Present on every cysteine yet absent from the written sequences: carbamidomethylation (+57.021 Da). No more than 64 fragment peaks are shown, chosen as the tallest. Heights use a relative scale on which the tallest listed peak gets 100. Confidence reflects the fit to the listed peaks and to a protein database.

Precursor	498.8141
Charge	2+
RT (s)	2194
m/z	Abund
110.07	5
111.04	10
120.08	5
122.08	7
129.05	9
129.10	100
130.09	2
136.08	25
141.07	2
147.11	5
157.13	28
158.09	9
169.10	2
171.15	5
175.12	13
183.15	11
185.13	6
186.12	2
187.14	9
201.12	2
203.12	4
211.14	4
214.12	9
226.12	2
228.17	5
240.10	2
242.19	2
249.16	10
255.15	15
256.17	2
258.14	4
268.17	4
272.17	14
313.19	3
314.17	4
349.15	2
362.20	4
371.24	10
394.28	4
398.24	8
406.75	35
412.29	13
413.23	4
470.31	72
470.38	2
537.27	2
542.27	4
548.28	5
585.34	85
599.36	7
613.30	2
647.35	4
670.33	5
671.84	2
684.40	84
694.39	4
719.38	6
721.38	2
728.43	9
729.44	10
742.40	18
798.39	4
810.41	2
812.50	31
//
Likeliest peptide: AIKVDVVPR
Reliability: almost certain
Theoretical neutral mass: 995.6128 Da; Neutral mass: 995.614 Da; Order taken from the database: A1-I2
Peak labels:
157.13  a2
158.09  y1-NH3
175.12  y1
185.13  b2
228.17  int KV
242.19  int IK
255.15  y2-NH3
272.17  y2
314.17  int VDV
371.24  y3
394.28  b4-H2O
398.24  y7-NH3²⁺
406.75  y7²⁺
412.29  b4
470.31  y4
585.34  y5
684.40  y6
812.50  y7

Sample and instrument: Source organism: Homo sapiens. Peptides were generated by digestion with trypsin. Fragmentation = HCD.